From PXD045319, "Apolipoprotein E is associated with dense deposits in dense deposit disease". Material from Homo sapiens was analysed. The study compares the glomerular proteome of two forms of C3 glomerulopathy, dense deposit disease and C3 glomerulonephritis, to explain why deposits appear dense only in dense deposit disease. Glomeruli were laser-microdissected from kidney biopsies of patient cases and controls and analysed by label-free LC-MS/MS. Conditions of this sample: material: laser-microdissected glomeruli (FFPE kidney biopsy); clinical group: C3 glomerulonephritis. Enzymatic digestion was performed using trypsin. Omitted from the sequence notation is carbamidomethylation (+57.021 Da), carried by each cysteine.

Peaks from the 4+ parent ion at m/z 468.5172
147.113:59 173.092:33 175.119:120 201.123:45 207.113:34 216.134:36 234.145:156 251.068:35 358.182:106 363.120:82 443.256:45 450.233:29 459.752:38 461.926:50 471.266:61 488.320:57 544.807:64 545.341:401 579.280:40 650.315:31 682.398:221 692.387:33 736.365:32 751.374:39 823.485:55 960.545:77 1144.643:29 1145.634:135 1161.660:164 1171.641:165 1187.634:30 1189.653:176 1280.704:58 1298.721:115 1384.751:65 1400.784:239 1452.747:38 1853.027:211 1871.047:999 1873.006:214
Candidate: RGGSLPVRHQTHGSLLR, very strong, 99%
Elemental formula: C79H135N31O22 | Cleavages seen: 9 of 16 | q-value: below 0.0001
Fragment assignments:
ion	m/z
y1	175.119
b4	358.182
b5	471.266
y4	488.320
b10^2	544.807
y5	545.341
y6	682.398
y12-17^2	692.387
b8	823.485
b9	960.545
a11	1161.660
b11-18	1171.641
y10-17	1187.634
b11	1189.653
y12	1400.784
b14-18	1452.747
precursor	1871.047